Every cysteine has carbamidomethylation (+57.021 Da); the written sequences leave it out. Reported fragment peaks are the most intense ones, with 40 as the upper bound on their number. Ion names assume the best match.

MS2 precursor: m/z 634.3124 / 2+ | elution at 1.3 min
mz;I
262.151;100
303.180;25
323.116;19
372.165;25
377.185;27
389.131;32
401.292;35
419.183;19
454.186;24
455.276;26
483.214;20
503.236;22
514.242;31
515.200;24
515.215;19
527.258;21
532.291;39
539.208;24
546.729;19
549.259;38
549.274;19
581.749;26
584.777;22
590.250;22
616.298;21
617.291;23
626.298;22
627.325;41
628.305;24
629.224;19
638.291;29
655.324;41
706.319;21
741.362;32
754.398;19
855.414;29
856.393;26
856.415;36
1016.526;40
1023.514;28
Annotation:
y2+ +SR: 262.151
y3+ +D: 377.185
y4+ +H: 514.242
y6+ +QV: 741.362
y7+ +N: 855.414
y9++ +NQ: 549.259
y10++ +A: 584.777
b5+: 527.258
b6+ +Q: 655.324
b7+ +V: 754.398
b6-NH3+: 638.291
a6+: 627.325
Candidate: VANQNQVHDSR, 0.99
Mods: none | Molecular formula: C50H82N20O19 | Calculated monoisotopic mass: 1266.6065 Da | Matched intensity: 38% | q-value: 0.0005

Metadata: The biological material was derived from Adineta vaga. Recorded for this sample: material: whole animal soluble protein extract. Digest: trypsin. The instrument was timsTOF Pro.